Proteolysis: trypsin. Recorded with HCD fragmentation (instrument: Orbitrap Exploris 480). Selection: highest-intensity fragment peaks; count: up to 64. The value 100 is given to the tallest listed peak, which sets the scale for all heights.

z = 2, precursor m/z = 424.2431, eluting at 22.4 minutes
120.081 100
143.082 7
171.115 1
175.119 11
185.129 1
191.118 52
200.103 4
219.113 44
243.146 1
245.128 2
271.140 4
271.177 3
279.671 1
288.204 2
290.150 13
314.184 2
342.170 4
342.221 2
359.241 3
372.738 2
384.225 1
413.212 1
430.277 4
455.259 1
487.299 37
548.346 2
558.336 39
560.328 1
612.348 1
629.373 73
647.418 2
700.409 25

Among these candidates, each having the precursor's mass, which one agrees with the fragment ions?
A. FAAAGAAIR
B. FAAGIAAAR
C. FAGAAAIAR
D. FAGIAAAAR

Result: A, FAAAGAAIR.

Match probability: 0.99
Marked peaks:
175.119  y1+
288.204  y2+
359.241  y3+
430.277  y4+
487.299  y5+
558.336  y6+
279.671  y6++
629.373  y7+
700.409  y8+
219.113  b2+
290.150  b3+
271.177  y2-NH3+
612.348  y7-NH3+
191.118  a2+
143.082  internal AA
185.129  internal AI
200.103  internal AAG
271.140  internal AAAG
120.081  imm. F